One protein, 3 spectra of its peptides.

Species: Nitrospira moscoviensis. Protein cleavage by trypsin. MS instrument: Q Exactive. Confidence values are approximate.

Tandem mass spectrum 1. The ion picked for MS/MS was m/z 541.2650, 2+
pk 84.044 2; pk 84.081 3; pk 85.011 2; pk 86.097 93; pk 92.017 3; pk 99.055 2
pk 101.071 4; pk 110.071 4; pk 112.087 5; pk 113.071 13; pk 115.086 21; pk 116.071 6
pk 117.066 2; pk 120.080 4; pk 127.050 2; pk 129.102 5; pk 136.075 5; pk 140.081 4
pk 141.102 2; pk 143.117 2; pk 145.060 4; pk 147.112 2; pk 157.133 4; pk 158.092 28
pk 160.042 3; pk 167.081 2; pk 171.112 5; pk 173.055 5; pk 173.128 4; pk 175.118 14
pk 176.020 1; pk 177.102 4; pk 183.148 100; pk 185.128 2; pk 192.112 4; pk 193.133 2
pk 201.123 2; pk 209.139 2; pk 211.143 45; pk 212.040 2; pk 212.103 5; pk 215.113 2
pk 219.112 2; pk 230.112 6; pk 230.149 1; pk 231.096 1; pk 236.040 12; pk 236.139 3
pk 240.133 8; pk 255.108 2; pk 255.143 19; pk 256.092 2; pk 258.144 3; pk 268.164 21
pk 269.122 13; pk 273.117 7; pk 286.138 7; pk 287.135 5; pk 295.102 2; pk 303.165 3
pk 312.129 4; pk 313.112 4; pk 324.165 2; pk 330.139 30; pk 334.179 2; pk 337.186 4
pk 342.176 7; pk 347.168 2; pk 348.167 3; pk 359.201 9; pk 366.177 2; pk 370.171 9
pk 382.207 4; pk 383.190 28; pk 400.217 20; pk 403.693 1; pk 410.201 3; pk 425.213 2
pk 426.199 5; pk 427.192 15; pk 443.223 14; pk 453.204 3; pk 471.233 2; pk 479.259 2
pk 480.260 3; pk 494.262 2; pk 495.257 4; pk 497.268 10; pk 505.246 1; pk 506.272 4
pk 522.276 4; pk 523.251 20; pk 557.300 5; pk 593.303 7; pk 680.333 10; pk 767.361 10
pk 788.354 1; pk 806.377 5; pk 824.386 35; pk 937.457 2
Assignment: GSIGSSSFPSR (prob. 0.99)
Peaks accounted for: 175.118 is y1, 359.201 is y3, 506.272 is y4, 593.303 is y5, 680.333 is y6, 767.361 is y7, 824.386 is y8, 145.060 is b2, 258.144 is b3, 158.092 is y1-NH3, 342.176 is y3-NH3, 806.377 is y8-H2O, 403.693 is y8-H2O 2+, 127.050 is b2-H2O, 240.133 is b3-H2O, 117.066 is a2, 230.149 is a3, 86.097 is imm(L/I), 112.087 is imm(R-NH3), 120.080 is imm(F)

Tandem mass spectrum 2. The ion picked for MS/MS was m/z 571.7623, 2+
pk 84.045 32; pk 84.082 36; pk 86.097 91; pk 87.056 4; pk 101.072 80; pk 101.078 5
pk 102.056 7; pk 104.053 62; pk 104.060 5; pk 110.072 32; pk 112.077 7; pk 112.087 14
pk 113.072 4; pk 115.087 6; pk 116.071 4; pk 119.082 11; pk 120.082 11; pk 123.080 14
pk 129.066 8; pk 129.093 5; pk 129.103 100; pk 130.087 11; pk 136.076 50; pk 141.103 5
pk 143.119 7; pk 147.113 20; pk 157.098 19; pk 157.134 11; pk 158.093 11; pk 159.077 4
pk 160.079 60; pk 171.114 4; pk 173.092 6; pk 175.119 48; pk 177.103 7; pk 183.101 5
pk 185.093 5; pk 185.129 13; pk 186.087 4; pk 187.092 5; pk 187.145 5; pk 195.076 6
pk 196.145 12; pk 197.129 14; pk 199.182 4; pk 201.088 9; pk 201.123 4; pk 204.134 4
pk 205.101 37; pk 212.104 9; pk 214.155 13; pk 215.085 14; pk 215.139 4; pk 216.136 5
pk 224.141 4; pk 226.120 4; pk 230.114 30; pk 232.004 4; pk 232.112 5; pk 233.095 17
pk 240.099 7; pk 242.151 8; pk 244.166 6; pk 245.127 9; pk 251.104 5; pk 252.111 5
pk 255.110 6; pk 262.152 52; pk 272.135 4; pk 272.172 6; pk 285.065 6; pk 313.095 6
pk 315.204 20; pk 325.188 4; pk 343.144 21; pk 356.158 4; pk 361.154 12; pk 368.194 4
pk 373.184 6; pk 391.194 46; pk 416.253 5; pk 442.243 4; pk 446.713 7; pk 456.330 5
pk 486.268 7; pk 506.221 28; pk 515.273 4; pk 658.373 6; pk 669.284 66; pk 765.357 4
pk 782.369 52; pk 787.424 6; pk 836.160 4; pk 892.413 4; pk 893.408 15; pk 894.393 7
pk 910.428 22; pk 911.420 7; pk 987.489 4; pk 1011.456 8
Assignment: MTQIYDESR (prob. 0.99)
Peaks accounted for: 175.119 is y1, 262.152 is y2, 391.194 is y3, 506.221 is y4, 669.284 is y5, 782.369 is y6, 910.428 is y7, 233.095 is b2, 361.154 is b3, 158.093 is y1-NH3, 245.127 is y2-NH3, 373.184 is y3-H2O, 892.413 is y7-H2O, 893.408 is y7-NH3, 446.713 is y7-H2O 2+, 215.085 is b2-H2O, 343.144 is b3-H2O, 205.101 is a2, 212.104 is int(TQ-H2O), 214.155 is int(QI-CO), 230.114 is int(TQ), 242.151 is int(QI), 84.045 is imm(E-H2O), 86.097 is imm(L/I), 101.072 is imm(Q), 102.056 is imm(E), 104.053 is imm(M), 112.087 is imm(R-NH3), 136.076 is imm(Y)

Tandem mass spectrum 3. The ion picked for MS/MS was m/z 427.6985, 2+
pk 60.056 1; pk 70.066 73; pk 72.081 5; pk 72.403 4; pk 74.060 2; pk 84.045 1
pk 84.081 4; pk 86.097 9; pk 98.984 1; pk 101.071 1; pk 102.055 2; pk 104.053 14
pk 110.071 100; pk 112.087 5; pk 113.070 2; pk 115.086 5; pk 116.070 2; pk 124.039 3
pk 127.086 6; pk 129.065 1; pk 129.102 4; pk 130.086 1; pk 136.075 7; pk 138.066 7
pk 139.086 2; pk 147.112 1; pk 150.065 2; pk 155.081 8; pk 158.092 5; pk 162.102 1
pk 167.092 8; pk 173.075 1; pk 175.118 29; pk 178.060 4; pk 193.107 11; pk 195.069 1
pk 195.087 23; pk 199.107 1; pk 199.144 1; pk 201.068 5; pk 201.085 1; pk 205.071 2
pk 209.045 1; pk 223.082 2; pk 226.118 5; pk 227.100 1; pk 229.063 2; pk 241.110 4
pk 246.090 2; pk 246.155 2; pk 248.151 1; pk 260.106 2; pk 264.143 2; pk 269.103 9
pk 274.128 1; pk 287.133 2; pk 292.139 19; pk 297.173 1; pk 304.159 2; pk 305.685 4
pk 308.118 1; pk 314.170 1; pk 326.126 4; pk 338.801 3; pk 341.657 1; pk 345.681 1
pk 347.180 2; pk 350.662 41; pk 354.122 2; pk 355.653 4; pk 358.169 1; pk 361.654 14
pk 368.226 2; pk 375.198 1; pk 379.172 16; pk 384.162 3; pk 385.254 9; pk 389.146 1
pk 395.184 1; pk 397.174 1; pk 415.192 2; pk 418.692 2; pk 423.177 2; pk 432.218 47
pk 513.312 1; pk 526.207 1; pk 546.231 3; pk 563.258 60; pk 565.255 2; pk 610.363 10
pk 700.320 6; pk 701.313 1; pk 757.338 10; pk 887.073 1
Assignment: PGHMGAER (prob. 0.99)
Peaks accounted for: 175.118 is y1, 304.159 is y2, 375.198 is y3, 432.218 is y4, 563.258 is y5, 700.320 is y6, 350.662 is y6 2+, 757.338 is y7, 379.172 is y7 2+, 155.081 is b2, 292.139 is b3, 423.177 is b4, 158.092 is y1-NH3, 287.133 is y2-NH3, 358.169 is y3-NH3, 415.192 is y4-NH3, 546.231 is y5-NH3, 341.657 is y6-H2O 2+, 274.128 is b3-H2O, 127.086 is a2, 264.143 is a3, 395.184 is a4, 418.692 is p-H2O 2+, 101.071 is int(GA-CO), 129.065 is int(GA), 167.092 is int(GH-CO), 195.087 is int(GH), 201.085 is int(AE), 241.110 is int(HM-CO), 260.106 is int(MGA), 269.103 is int(HM), 326.126 is int(GHM), 389.146 is int(MGAE), 70.066 is imm(P), 84.045 is imm(E-H2O), 102.055 is imm(E), 104.053 is imm(M), 110.071 is imm(H), 112.087 is imm(R-NH3)

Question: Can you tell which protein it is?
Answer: Large ribosomal subunit protein uL3 (rplC, A0A0K2G9U3).

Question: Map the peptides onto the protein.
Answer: MTQIYDESR (12-20), GSIGSSSFPSR (141-151), PGHMGAER (159-166).

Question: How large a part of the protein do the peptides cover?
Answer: They cover 28 of 206 residues (14%).